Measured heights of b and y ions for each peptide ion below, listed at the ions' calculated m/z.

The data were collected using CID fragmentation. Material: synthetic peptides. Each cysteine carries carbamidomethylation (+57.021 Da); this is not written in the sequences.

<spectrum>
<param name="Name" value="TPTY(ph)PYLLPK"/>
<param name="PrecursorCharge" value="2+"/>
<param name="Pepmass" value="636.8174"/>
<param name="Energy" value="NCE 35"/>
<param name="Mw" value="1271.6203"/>
<MZ>199.108 244.166 300.155 317.202 357.250 470.334 487.243 537.767 543.185 586.294 730.450 803.301 916.385 973.479 1029.469 1074.527 1126.522 1171.580</MZ>
<int>4 40 3 6 20 4 5 63 27 100 96 3 13 22 54 25 1 1</int>
<assignment>"b2" "y2" "b3" "y5(2+)" "y3" "y4" "y7(2+)" "y8(2+)" "b4" "y9(2+)" "y6" "b6" "b7" "y7" "b8" "y8" "b9" "y9"</assignment>
</spectrum>

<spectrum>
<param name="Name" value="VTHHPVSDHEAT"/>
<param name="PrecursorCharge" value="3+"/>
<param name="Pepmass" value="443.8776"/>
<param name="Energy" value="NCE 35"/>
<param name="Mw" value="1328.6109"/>
<MZ>191.103 201.123 336.185 338.182 379.701 428.196 475.241 496.725 505.744 565.255 570.265 605.784 615.779 659.263 855.384</MZ>
<int>1 6 13 4 3 32 10 7 20 100 33 25 26 12 6</int>
<assignment>"y2" "b2" "b6(2+)" "b3" "b7(2+)" "y8(2+)" "b4" "y9(2+)" "b9(2+)" "y10(2+)" "b10(2+)" "b11(2+)" "y11(2+)" "y6" "y8"</assignment>
</spectrum>

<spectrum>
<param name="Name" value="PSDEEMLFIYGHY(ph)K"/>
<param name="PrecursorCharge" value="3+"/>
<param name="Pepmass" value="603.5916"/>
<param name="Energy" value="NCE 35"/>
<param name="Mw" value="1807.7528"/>
<MZ>185.092 264.104 292.615 300.119 374.147 390.142 429.162 430.689 504.223 527.201 558.204 560.765 584.223 626.285 689.245 690.807 710.316 747.286 755.328 802.329 812.841 831.831 856.357 860.370 949.397 1007.439 1062.481 1120.523</MZ>
<int>3 2 3 6 26 22 9 21 44 16 16 21 100 11 27 15 10 98 16 47 94 10 95 41 46 26 18 5</int>
<assignment>"b2" "y3(2+)" "y4(2+)" "b3" "y5(2+)" "y2" "b4" "y6(2+)" "y7(2+)" "y3" "b5" "y8(2+)" "y4" "y9(2+)" "b6" "y10(2+)" "b12(2+)" "y5" "y11(2+)" "b7" "y12(2+)" "b13(2+)" "y13(2+)" "y6" "b8" "y7" "b9" "y8"</assignment>
</spectrum>

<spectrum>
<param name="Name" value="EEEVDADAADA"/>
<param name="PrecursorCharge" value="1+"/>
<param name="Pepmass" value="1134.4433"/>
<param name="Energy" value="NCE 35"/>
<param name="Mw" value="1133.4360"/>
<MZ>487.203 533.220 602.230 648.247 673.268 747.316 788.294 859.332 876.358 930.369 1005.401 1045.396</MZ>
<int>2 2 2 4 9 2 14 26 5 8 3 100</int>
<assignment>"b4" "y6" "b5" "y7" "b6" "y8" "b7" "b8" "y9" "b9" "y10" "b10"</assignment>
</spectrum>

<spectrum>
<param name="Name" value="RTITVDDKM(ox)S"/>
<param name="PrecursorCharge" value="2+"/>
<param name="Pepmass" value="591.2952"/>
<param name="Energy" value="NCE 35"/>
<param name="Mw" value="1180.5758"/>
<MZ>253.085 258.156 371.240 381.180 472.288 496.207 513.245 538.774 571.356 611.234 686.383 710.303 801.410 811.350 924.434 929.505 1025.482</MZ>
<int>21 1 4 10 6 33 3 31 21 6 67 1 36 3 4 100 7</int>
<assignment>"y2" "b2" "b3" "y3" "b4" "y4" "y9(2+)" "b9(2+)" "b5" "y5" "b6" "y6" "b7" "y7" "y8" "b8" "y9"</assignment>
</spectrum>

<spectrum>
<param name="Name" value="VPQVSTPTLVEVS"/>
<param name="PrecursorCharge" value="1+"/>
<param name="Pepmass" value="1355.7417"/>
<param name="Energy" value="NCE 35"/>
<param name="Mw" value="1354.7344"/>
<MZ>424.255 511.287 612.335 709.388 744.414 810.436 845.461 923.520 932.494 1022.588 1031.562 1151.631 1159.620 1250.699 1256.673</MZ>
<int>2 1 7 1 32 5 8 30 2 52 2 50 3 100 7</int>
<assignment>"b4" "b5" "b6" "b7" "y7" "b8" "y8" "b9" "y9" "b10" "y10" "b11" "y11" "b12" "y12"</assignment>
</spectrum>

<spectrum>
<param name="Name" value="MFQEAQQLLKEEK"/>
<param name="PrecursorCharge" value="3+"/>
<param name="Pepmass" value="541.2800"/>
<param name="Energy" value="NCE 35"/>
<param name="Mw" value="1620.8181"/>
<MZ>276.155 279.116 405.198 407.175 444.263 508.293 533.293 608.333 609.321 646.377 672.362 673.842 738.364 745.896</MZ>
<int>4 9 1 4 1 3 5 27 7 2 100 24 1 60</int>
<assignment>"y2" "b2" "y3" "b3" "y7(2+)" "y8(2+)" "y4" "y10(2+)" "b10(2+)" "y5" "y11(2+)" "b11(2+)" "b12(2+)" "y12(2+)"</assignment>
</spectrum>

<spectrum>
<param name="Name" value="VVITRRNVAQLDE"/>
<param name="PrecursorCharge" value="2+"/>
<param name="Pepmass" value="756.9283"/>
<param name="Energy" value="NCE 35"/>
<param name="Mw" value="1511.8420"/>
<MZ>505.317 569.377 625.888 674.336 683.402 725.478 944.480</MZ>
<int>2 4 4 3 100 2 2</int>
<assignment>"b9(2+)" "b5" "b11(2+)" "y6" "b12(2+)" "b6" "y8"</assignment>
</spectrum>

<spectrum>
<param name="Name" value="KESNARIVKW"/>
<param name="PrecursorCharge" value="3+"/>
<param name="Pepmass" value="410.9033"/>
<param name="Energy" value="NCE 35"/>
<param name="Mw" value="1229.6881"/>
<MZ>205.097 333.192 343.683 432.261 449.759 459.220 487.283 513.806 545.345 551.804 898.510</MZ>
<int>29 5 3 3 11 2 58 39 2 100 11</int>
<assignment>"y1" "y2" "b6(2+)" "y3" "b8(2+)" "b4" "y8(2+)" "b9(2+)" "y4" "y9(2+)" "b8"</assignment>
</spectrum>

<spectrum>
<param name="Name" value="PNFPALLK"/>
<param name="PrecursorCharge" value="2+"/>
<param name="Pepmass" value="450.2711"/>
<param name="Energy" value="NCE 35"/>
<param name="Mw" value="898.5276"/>
<MZ>147.113 212.103 260.197 271.189 359.171 373.281 401.745 444.318 527.261 541.371 640.345 688.439 753.429 802.482</MZ>
<int>8 60 11 3 34 6 1 7 3 77 9 100 12 39</int>
<assignment>"y1" "b2" "y2" "y5(2+)" "b3" "y3" "y7(2+)" "y4" "b5" "y5" "b6" "y6" "b7" "y7"</assignment>
</spectrum>

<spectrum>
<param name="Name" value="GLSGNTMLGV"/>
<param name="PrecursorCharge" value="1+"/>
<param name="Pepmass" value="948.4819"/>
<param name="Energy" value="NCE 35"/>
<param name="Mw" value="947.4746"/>
<MZ>419.232 429.209 520.280 530.257 661.297 691.344 774.381 778.376 831.403</MZ>
<int>2 4 7 13 33 9 100 39 33</int>
<assignment>"y4" "b5" "y5" "b6" "b7" "y7" "b8" "y8" "b9"</assignment>
</spectrum>

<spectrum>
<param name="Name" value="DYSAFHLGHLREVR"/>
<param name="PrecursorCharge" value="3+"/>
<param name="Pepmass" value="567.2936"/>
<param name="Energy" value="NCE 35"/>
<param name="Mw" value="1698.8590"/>
<MZ>175.119 274.187 279.098 280.169 366.130 405.241 433.751 437.167 446.203 490.293 559.331 632.357 667.876 711.392 713.847 721.294 834.378</MZ>
<int>1 12 6 1 3 2 10 1 8 13 19 42 35 100 20 2 2</int>
<assignment>"y1" "y2" "b2" "y4(2+)" "b3" "y6(2+)" "y7(2+)" "b4" "b8(2+)" "y8(2+)" "y4" "y10(2+)" "y11(2+)" "y12(2+)" "b12(2+)" "b6" "b7"</assignment>
</spectrum>

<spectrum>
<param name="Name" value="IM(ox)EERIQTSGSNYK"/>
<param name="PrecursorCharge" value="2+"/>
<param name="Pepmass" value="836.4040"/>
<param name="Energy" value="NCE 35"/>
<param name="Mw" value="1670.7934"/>
<MZ>261.127 310.176 390.169 424.219 458.731 509.255 511.251 519.212 552.771 568.273 577.302 581.282 624.798 641.823 655.305 675.313 681.820 706.344 756.352 763.351 779.862 788.397 884.411 916.456 997.495 1017.503 1104.535 1153.596 1161.557 1248.589 1282.639 1362.632 1411.681 1525.695</MZ>
<int>2 39 9 18 2 11 20 9 5 50 27 5 7 100 48 39 25 32 70 55 25 41 25 73 34 48 30 30 25 25 23 45 18 32</int>
<assignment>"b2" "y2" "b3" "y3" "b7(2+)" "b8(2+)" "y4" "b4" "b9(2+)" "y5" "y10(2+)" "b10(2+)" "b11(2+)" "y11(2+)" "y6" "b5" "b12(2+)" "y12(2+)" "y7" "b13(2+)" "y13(2+)" "b6" "y8" "b7" "y9" "b8" "b9" "y10" "b10" "b11" "y11" "b12" "y12" "b13"</assignment>
</spectrum>

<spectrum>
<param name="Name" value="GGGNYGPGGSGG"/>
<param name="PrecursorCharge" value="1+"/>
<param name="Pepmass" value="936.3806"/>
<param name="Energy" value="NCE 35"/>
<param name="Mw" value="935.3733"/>
<MZ>431.188 449.178 488.210 506.199 603.252 651.273 660.274 717.295 765.316 804.327 822.338 861.349 879.359</MZ>
<int>95 1 100 2 3 55 7 15 12 38 27 16 3</int>
<assignment>"y6" "b5" "y7" "b6" "b7" "y8" "b8" "b9" "y9" "b10" "y10" "b11" "y11"</assignment>
</spectrum>